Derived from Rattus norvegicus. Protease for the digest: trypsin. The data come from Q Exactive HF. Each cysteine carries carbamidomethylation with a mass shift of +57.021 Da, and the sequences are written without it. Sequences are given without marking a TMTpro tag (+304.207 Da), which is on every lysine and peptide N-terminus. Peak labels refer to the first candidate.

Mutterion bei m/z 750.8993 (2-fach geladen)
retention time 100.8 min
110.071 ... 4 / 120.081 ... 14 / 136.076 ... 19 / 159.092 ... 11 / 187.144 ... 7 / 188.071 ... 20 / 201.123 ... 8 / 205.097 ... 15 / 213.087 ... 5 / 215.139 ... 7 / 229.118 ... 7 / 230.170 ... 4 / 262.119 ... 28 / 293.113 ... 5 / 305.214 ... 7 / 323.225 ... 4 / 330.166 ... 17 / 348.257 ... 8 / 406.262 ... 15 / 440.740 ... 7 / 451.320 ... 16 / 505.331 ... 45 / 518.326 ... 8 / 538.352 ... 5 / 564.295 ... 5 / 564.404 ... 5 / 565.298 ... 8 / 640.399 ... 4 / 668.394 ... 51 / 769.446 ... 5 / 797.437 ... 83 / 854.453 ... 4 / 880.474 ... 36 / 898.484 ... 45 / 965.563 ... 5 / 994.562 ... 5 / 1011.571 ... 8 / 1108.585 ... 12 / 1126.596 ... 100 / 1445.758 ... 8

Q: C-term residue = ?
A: W, that is, tryptophan.

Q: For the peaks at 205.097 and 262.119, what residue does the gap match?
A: The distance between the peaks is 57.022, which fits the residue mass of glycine (G), 57.021.

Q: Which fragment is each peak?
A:
y1 +W: 205.097
y2 +G: 262.119
b1 +T: 406.262
b2 +V: 505.331
b3 +Y: 668.394
b4 +E: 797.437
b5 +T: 898.484
b6 +L: 1011.571
b7 +D: 1126.596
b5-H2O: 880.474
b7-H2O: 1108.585
a3: 640.399
a4: 769.446
int. TL-CO: 187.144
int. LD-CO: 201.123
int. TL: 215.139
int. LD: 229.118
int. YE: 293.113
int. TLD: 330.166
imm(Y): 136.076
imm(W): 159.092
cleaved tag: 305.214

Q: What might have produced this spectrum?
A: TVYETLDIGW
How sure: secure

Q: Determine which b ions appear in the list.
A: b1, b2, b3, b4, b5, b6 and b7.